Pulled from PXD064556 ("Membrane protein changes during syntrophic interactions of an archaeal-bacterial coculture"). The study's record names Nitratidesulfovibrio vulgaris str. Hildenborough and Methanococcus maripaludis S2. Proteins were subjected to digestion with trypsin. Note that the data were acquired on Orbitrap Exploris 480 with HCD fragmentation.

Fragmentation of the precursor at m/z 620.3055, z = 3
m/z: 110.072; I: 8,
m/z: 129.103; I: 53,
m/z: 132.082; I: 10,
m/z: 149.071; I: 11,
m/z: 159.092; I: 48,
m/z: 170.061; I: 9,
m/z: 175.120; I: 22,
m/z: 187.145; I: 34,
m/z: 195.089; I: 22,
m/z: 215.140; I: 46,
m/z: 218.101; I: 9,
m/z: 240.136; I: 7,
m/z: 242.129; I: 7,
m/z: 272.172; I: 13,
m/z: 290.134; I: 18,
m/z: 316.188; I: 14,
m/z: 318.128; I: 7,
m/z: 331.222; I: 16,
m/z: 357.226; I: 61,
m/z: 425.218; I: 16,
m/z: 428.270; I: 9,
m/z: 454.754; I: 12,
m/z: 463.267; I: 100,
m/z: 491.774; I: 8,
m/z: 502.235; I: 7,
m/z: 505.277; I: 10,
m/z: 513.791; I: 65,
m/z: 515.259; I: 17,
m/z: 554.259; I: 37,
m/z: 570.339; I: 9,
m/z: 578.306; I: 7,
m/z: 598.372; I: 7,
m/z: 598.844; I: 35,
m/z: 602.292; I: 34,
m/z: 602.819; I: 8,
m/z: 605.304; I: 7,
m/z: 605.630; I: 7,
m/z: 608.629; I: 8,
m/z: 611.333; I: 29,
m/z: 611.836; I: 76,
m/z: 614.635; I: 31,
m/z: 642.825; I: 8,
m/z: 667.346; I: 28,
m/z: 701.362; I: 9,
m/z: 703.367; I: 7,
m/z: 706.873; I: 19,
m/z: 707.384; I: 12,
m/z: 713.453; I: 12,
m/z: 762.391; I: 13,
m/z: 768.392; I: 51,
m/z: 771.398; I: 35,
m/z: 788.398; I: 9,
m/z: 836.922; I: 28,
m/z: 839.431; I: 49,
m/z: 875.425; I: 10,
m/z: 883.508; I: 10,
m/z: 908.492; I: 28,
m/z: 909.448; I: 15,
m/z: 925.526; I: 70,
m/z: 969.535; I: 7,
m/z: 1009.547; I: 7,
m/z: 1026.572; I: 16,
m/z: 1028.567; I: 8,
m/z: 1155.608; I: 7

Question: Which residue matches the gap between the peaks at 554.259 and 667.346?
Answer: The difference is 113.087, which corresponds to leucine or isoleucine (L/I), residue mass 113.084.

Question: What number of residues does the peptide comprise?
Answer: It contains 15 residues.

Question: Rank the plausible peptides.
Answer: WMEKETSKATIEYSR - almost certain, 99%

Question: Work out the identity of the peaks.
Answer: immonium W at 159.092 | y1 at 175.120 | a2 at 290.134 | b2 at 318.128 | y3 at 425.218 | b8-NH3(2+) at 502.235 | y4 at 554.259 | y10(2+) at 578.306 | parent-NH3(3+) at 614.635 | y11(2+) at 642.825 | y5 at 667.346 | y12(2+) at 706.873 | y13-H2O(2+) at 762.391 | y6 at 768.392 | y13(2+) at 771.398 | y14(2+) at 836.922 | y7 at 839.431 | y10 at 1155.608

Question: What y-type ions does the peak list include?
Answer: y1, y3, y4, y5, y6, y7, y10, y11, y12, y13 and y14.

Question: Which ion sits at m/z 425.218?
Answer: What appears at m/z 425.218 is y3, namely the last 3 residues (YSR), charge 1+.